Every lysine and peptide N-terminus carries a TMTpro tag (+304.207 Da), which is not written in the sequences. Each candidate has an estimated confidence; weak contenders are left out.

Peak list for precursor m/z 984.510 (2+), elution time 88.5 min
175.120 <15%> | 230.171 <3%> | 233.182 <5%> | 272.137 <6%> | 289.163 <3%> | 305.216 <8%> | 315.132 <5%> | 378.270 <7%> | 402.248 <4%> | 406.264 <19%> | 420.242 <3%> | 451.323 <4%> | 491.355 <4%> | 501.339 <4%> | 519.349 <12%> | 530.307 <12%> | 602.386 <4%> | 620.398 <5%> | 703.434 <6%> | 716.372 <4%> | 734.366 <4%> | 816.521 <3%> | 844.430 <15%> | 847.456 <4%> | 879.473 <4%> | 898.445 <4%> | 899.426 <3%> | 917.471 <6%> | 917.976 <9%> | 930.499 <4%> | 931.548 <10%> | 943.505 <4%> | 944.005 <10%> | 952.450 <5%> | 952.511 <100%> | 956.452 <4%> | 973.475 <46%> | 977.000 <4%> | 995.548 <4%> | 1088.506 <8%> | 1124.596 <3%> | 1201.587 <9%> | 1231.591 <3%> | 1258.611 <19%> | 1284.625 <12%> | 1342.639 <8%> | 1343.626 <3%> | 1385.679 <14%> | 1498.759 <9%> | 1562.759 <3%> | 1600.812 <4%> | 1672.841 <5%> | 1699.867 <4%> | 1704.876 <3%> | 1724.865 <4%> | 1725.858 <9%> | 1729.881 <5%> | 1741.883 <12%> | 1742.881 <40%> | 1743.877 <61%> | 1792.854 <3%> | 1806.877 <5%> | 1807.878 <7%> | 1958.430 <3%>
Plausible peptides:
#1 TITM(ox)LDEQGEQLNR (99%)
Mods: oxidation on M4
Elemental formula: C75[13C]7H139N21[15N]2O30S
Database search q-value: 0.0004
Organism: Mus musculus
Measured neutral mass: 1967.005 Da
Order not fixed by the main ion series: G9-E10
Explained peaks:
175.120 <15%> = y1 | 230.171 <3%> = unassigned | 233.182 <5%> = unassigned | 272.137 <6%> = y2-NH3 | 289.163 <3%> = y2 | 305.216 <8%> = intact tag | 315.132 <5%> = EQG internal | 378.270 <7%> = a1 | 402.248 <4%> = y3 | 406.264 <19%> = b1 | 420.242 <3%> = unassigned | 451.323 <4%> = unassigned | 491.355 <4%> = a2 | 501.339 <4%> = b2-H2O | 519.349 <12%> = b2 | 530.307 <12%> = y4 | 602.386 <4%> = b3-H2O | 620.398 <5%> = b3 | 703.434 <6%> = b4-CH4SO | 716.372 <4%> = y6 | 734.366 <4%> = unassigned | 816.521 <3%> = b5-CH4SO | 844.430 <15%> = y7 | 847.456 <4%> = unassigned | 879.473 <4%> = unassigned | 898.445 <4%> = unassigned | 899.426 <3%> = unassigned | 917.471 <6%> = unassigned | 917.976 <9%> = unassigned | 930.499 <4%> = unassigned | 931.548 <10%> = b6-CH4SO | 943.505 <4%> = unassigned | 944.005 <10%> = unassigned | 952.450 <5%> = unassigned | 952.511 <100%> = p-CH4SO++ | 956.452 <4%> = y8-NH3 | 973.475 <46%> = y8 | 977.000 <4%> = unassigned | 995.548 <4%> = b6 | 1088.506 <8%> = y9 | 1124.596 <3%> = b7 | 1201.587 <9%> = y10 | 1231.591 <3%> = unassigned | 1258.611 <19%> = unassigned | 1284.625 <12%> = y11-CH4SO | 1342.639 <8%> = unassigned | 1343.626 <3%> = unassigned | 1385.679 <14%> = y12-CH4SO | 1498.759 <9%> = y13-CH4SO | 1562.759 <3%> = y13 | 1600.812 <4%> = unassigned | 1672.841 <5%> = unassigned | 1699.867 <4%> = unassigned | 1704.876 <3%> = unassigned | 1724.865 <4%> = unassigned | 1725.858 <9%> = unassigned | 1729.881 <5%> = unassigned | 1741.883 <12%> = unassigned | 1742.881 <40%> = unassigned | 1743.877 <61%> = unassigned | 1792.854 <3%> = unassigned | 1806.877 <5%> = unassigned | 1807.878 <7%> = unassigned | 1958.430 <3%> = unassigned

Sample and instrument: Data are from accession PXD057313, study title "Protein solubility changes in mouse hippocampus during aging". The sample was sourced from Mus musculus. Peptides were produced with trypsin as the protease. MS2 spectra: HCD, acquired on Orbitrap Exploris 480.